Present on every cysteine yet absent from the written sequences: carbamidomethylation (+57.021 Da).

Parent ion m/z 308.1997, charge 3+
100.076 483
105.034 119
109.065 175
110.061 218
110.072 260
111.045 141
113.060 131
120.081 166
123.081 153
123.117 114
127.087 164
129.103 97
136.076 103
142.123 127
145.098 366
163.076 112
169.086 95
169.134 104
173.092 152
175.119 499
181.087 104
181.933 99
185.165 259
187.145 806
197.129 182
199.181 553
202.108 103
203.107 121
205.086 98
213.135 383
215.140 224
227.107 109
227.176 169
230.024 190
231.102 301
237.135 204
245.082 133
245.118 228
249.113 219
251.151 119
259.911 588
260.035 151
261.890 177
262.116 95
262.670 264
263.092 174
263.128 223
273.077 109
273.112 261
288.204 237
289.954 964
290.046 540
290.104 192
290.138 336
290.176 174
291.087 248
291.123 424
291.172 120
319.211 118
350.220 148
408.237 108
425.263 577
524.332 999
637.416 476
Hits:
1. ATLIVHLR [99%]
Calculated mass: 921.5760 Da
Cleavages seen: 6 of 7
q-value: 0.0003
Source protein: Zinc finger protein 250 (ZNF250, P15622)
Organism: Homo sapiens
Neutral mass: 921.577 Da
Peaks accounted for:
175.119: y1
288.204: y2
425.263: y3
213.135: y3^2
524.332: y4
262.670: y4^2
637.416: y5
319.211: y5^2
173.092: b2
408.237: y3-17
145.098: a2
350.220: internal IVH
110.072: imm(H)

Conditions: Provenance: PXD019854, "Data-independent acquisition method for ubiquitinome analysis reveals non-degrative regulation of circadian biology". The sample was sourced from Homo sapiens. Recorded for this sample: strain: U2OS; material: cells; treatment: MG132 (proteasome inhibitor); dose: 10 µM; time: 4 h; medium: DMEM with 10% fetal bovine serum; extract: diGly (K-ε-GG) antibody enrichment; fraction: pool P2. The digest was prepared with trypsin. How were the spectra acquired? On Q Exactive, using HCD.